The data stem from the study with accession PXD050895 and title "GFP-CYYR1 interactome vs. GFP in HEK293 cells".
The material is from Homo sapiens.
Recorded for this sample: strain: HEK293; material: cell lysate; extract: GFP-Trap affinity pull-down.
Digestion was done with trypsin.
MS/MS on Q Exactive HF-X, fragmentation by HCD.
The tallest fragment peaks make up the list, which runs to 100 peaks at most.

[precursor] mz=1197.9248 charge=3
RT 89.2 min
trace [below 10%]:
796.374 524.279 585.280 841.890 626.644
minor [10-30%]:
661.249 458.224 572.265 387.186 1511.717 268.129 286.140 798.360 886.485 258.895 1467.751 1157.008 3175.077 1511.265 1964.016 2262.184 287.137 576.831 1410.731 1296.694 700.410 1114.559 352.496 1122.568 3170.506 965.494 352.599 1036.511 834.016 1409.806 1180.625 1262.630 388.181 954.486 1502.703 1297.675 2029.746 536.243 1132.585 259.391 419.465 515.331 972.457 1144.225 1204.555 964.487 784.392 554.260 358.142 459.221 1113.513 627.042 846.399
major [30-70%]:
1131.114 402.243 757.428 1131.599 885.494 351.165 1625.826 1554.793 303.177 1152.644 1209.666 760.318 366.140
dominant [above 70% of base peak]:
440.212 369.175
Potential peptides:
1. (ac)-AATTANPEMTSDVPSLGPAIASGNSGPGIQGGGAIVQR	99%
Mods: acetylation on the N-terminus | Monoisotopic mass: 3590.7635 Da | Intensity explained: 56% | Bond coverage: 21 of 37 | From protein: Aryl hydrocarbon receptor nuclear translocator (ARNT, P27540) | Residues: 2-39 | Precursor neutral mass: 3590.753 Da | Order not shown by the fragments: A1-T3, P7-E8, M9-D12, P14-L16, G17-I20, P27-I29, G32-A34, Q37-R38
Annotated peaks:
- b3-H2O, 268.129
- b3, 286.140
- y2, 303.177
- int. PEM, 358.142
- b4-H2O, 369.175
- b4, 387.186
- int. TTAN, 388.181
- y3, 402.243
- b5-H2O, 440.212
- b5, 458.224
- y4, 515.331
- b6-H2O, 554.260
- b6, 572.265
- y12^2, 576.831
- int. PEMTSD, 661.249
- y7, 700.410
- y8, 757.428
- b8, 798.360
- y9, 885.494
- y25^2, 1131.114
- y12, 1152.644
- y26^2, 1180.625
- y13, 1209.666
- y14, 1296.694
- y15, 1410.731
- y16, 1467.751
- y17, 1554.793
- y18, 1625.826
- y22, 1964.016